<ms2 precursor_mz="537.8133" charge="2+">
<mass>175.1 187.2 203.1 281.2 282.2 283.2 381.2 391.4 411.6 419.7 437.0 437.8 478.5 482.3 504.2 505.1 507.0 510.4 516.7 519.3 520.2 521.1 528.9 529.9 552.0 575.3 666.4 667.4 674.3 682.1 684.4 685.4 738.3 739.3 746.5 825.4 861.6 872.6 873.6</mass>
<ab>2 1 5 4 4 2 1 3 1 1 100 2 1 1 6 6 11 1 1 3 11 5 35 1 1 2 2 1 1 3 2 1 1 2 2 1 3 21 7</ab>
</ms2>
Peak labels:
| m/z | ion |
|---|---|
| 391.4 | y3 |
| 872.6 | y8 |
| 437.0 | y8^2 |
| 203.1 | b2 |
| 528.9 | p-H2O^2 |
| 873.6 | y8 M+1 |
Best match: TTPSIIAFPK, probability 0.90
Modifications: none; Elemental formula: C51H83N11O14; Calculated monoisotopic mass: 1073.6121 Da; Mass error: -0.0 ppm; Matched intensity: 66%; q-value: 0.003

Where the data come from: Species listed for the study: Bathymodiolus thermophilus and Bathymodiolus azoricus. The sample: material: gill tissue. Protease used: trypsin. Fragment masses are of low resolution, good to about 0.5 m/z.